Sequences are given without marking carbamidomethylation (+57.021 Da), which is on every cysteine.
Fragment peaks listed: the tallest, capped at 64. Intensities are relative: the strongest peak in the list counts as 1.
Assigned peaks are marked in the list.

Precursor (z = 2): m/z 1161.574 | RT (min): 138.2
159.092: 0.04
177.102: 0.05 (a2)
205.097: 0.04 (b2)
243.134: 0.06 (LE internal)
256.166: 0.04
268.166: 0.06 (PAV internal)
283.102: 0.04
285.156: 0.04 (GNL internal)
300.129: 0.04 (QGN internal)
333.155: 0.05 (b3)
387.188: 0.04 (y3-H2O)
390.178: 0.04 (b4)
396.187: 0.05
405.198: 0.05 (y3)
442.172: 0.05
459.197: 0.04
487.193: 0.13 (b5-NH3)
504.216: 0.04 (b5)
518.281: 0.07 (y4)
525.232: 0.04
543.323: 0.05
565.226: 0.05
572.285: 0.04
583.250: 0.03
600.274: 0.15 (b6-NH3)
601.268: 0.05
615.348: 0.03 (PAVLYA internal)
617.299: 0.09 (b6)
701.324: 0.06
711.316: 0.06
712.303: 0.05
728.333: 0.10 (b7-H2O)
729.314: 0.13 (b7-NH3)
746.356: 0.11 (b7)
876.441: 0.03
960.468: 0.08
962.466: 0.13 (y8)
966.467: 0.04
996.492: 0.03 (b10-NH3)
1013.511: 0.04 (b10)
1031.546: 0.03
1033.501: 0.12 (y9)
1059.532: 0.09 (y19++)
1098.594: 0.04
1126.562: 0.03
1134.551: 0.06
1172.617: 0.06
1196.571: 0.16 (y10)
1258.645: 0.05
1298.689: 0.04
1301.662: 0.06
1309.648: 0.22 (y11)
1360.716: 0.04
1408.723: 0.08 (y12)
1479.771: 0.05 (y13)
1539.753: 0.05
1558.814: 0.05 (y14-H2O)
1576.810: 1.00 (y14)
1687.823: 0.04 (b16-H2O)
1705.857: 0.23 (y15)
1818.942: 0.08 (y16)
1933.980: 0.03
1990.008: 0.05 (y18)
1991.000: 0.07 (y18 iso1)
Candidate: GFQGNLEPAVLYASEEVIEEK
Certainty: 99%
Next best: none
Chemical formula: C104H160N24O36; Share of listed intensity explained: 74%; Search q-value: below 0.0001; Protein: Uroporphyrinogen decarboxylase (hemE, O66667); Organism: Aquifex aeolicus; Precursor neutral mass: 2321.133 Da; Residues the ladder does not order: G1-F2, S14-V17, E19-K21

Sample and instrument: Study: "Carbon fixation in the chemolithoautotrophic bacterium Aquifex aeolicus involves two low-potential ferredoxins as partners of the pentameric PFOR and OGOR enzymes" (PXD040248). Source species: Aquifex aeolicus. Digestion: trypsin. Fragment spectra were generated by HCD and measured on Q Exactive.